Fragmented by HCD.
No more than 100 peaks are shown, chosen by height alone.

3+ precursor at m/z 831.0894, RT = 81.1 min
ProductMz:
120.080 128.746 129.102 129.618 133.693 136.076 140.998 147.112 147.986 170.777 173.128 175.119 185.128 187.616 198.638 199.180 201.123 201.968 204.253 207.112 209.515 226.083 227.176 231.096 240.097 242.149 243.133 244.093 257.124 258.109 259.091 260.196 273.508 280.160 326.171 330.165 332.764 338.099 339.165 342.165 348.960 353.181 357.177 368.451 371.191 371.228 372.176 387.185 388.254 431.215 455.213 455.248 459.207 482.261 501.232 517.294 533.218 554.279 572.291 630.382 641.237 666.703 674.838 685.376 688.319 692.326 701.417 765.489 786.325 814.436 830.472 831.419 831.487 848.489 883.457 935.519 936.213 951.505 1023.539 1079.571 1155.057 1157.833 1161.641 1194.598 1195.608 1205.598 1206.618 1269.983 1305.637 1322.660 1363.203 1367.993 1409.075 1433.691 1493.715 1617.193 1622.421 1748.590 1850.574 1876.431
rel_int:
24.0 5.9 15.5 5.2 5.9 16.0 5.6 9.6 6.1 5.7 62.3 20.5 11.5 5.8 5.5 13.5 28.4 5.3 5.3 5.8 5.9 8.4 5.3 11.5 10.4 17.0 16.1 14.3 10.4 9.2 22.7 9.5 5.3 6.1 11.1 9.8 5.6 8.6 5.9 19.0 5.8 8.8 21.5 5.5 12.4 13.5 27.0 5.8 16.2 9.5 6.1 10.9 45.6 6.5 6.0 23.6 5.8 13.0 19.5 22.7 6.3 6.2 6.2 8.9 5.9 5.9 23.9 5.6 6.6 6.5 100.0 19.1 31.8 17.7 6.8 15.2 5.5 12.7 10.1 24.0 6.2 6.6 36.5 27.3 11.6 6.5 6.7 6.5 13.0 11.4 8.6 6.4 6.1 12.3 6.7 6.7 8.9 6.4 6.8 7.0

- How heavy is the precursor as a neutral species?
  From (m/z − 1.00728) × 3 we get 2490.246 Da.

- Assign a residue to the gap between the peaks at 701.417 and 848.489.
  The gap comes to 147.072. The residue that fits is phenylalanine (F), residue mass 147.068.

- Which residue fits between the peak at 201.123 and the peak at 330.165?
  The peaks are 129.042 apart, matching glutamate (E) with residue mass 129.043.

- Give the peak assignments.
  120.080 = F immonium | 129.102 = y(1)-H2O | 147.112 = y(1) | 173.128 = a(2) | 185.128 = internal AL | 199.180 = internal II-CO | 201.123 = b(2) | 226.083 = internal EN-H2O | 227.176 = internal II | 231.096 = internal EE-CO | 240.097 = internal EQ-H2O | 242.149 = internal LQ | 243.133 = internal EI | 244.093 = internal EN | 257.124 = internal QQ | 258.109 = internal EQ | 259.091 = internal EE | 260.196 = y(2) | 330.165 = b(3) | 339.165 = internal IEN-H2O | 353.181 = internal LEQ-H2O | 357.177 = internal IEN | 371.191 = internal LEQ | 371.228 = y(3)-NH3 | 372.176 = internal EEI | 388.254 = y(3) | 431.215 = a(4) | 459.207 = b(4) | 517.294 = y(4) | 554.279 = b(5)-H2O | 572.291 = b(5) | 630.382 = y(5) | 685.376 = b(6) | 701.417 = y(6) | 848.489 = y(7) | 935.519 = y(8) | 1023.539 = b(9)-H2O | 1079.571 = y(10) | 1194.598 = y(11) | 1195.608 = y(11) isotope | 1305.637 = y(12)-NH3 | 1322.660 = y(12) | 1433.691 = y(13)-NH3

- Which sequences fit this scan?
  1. TVEEIIENLQQDGSSFALEQLK [confident]